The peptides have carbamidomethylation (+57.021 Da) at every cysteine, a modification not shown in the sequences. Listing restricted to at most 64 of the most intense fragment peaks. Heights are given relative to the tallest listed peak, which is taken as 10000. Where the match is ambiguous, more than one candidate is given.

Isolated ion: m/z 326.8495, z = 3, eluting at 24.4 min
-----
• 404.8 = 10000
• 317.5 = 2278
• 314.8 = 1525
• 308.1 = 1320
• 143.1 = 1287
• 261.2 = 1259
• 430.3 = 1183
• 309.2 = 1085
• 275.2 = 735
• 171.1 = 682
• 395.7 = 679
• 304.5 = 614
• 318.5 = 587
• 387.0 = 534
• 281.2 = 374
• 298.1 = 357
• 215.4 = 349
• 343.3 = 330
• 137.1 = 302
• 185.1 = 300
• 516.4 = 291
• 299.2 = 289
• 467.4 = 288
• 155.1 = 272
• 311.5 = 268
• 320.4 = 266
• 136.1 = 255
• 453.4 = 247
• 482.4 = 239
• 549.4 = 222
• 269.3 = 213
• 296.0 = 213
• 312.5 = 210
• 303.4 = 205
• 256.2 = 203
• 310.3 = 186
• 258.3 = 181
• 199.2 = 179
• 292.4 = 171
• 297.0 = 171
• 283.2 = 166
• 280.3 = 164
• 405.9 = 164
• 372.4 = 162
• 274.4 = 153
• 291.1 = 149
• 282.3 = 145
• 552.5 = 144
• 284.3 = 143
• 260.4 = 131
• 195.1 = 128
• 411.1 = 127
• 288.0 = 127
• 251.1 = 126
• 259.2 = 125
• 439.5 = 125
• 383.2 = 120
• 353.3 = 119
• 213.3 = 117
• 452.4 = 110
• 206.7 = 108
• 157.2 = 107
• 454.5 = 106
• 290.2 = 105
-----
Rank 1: GLGHAISSAR[+10.0083]
Certainty: 90%
Could also be: none close
Molecular formula: C34[13C]6H69N11[15N]4O13; Theoretical neutral mass: 977.5282 Da; Explained intensity: 49%; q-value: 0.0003; Taxon: Staphylococcus aureus; Precursor neutral mass: 977.527 Da
Peak assignments: 143.1 a2, 171.1 b2, 185.1 y1, 256.2 y2, 275.2 b6 2+, 308.1 y6 2+ or y9 3+, 343.3 y3, 404.8 y8 2+, 430.3 y4, 549.4 b6

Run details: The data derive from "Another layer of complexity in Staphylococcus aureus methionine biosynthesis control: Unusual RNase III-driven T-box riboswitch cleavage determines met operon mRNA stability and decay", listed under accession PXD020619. Organism(s): Staphylococcus aureus subsp. aureus str. Newman. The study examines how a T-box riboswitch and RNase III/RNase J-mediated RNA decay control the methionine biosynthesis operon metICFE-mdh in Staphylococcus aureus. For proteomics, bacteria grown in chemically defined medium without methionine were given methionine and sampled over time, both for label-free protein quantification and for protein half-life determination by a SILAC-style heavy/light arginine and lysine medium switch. Cleaved with trypsin. Fragmentation type: CID. Fragment masses are of low resolution, good to about 0.5 m/z.